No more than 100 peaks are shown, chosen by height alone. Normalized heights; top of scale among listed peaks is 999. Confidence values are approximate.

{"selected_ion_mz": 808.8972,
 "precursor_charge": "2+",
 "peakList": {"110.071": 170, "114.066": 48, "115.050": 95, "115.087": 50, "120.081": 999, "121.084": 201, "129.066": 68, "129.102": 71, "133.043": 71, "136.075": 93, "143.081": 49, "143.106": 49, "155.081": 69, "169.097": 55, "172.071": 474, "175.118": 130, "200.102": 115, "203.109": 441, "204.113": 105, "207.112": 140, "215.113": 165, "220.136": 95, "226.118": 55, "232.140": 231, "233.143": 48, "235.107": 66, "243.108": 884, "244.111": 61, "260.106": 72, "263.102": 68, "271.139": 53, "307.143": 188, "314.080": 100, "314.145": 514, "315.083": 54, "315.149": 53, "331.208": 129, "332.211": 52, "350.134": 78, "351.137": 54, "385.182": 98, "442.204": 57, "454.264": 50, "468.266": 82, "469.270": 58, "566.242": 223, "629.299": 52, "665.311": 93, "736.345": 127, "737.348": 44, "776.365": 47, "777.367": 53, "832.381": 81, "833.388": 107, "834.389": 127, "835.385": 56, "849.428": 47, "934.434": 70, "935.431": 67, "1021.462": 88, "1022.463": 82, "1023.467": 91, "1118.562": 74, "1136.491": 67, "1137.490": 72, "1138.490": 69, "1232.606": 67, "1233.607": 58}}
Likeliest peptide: (+43.01)-AGAAAGGPATLAVC(+57.02)VC(+57.02)K
Estimated probability: 0.90
Elemental formula: C66H113N21O22S2
Monoisotopic mass: 1615.7810 Da
Explained intensity: 47%
Bonds covered: 12 of 16
Neutral mass: 1615.780 Da
Ion assignments:
| m/z | ion |
|---|---|
| 307.14 | y2 +C(+57.02)K |
| 566.24 | y4 +C(+57.02)V |
| 665.31 | y5 +V |
| 736.35 | y6 +A |
| 849.43 | y7 +L |
| 1118.56 | y10 +PAT |
| 1232.61 | y12 +GG |
| 115.05 | b1 +(+43.01)-A |
| 172.07 | b2 +G |
| 243.11 | b3 +A |
| 314.15 | b4 +A |
| 385.18 | b5 +A |
| 442.20 | b6 +G |
| 129.10 | y1-H2O |
| 215.11 | a3 |
| 115.09 | internal-AA-CO |
| 129.07 | internal-GA |
| 143.08 | internal-AA |
| 155.08 | internal-GP |
| 169.10 | internal-PA |
| 200.10 | internal-GAA |
| 226.12 | internal-GPA |
| 260.11 | internal-VC(+57.02) |
| 271.14 | internal-GAAA |
| 454.26 | internal-PATLA |
| 133.04 | immonium C(cam) |
| 244.11 | b3 13C |
| 315.15 | b4 13C |
| 737.35 | y6 13C |
| 1233.61 | y12 13C |

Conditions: The sample under study is from Rattus norvegicus. The sample: method: nanoLC-MS/MS, data-dependent acquisition, label-free. Enzymatic digestion was performed using trypsin.